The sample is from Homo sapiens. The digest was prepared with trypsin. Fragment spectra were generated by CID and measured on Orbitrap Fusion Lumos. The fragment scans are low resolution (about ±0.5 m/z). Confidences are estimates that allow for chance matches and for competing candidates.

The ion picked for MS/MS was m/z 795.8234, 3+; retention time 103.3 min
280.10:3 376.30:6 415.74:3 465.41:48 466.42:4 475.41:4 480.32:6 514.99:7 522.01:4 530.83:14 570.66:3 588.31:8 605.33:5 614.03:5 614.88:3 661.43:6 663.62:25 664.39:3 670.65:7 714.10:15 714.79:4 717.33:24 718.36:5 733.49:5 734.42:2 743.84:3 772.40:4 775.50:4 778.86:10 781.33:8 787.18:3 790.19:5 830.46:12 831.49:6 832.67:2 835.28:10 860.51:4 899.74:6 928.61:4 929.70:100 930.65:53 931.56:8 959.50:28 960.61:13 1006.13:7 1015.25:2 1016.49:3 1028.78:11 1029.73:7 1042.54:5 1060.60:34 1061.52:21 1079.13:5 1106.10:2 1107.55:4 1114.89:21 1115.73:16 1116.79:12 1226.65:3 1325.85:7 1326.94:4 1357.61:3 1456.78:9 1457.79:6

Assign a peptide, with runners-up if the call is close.
[TMT6plex]-STGLELETPSLVPVK[TMT6plex]K[TMT6plex]
Probability correct: 99%

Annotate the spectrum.
y1 376.30 | y4 2+ 465.41 | y5 2+ 514.99 | b8 2+ 530.83 | b4 588.31 | y8 2+ 663.62 | y9 2+ 714.10 | b5 717.33 | b5 isotope 718.36 | y2 733.49 | y2 isotope 734.42 | y10 2+ 778.86 | b6 830.46 | b6 isotope 831.49 | y11 2+ 835.28 | y12 2+ 899.74 | y4 929.70 | y4 isotope 930.65 | b7 959.50 | b7 isotope 960.61 | y5 1028.78 | y5 isotope 1029.73 | b8-H2O 1042.54 | b8 1060.60 | b8 isotope 1061.52 | b10-H2O 1226.65 | y8 1325.85 | y8 isotope 1326.94 | b11 1357.61 | b12 1456.78 | b12 isotope 1457.79

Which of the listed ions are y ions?
y1, y2, y4, y5, y8, y9, y10, y11 and y12.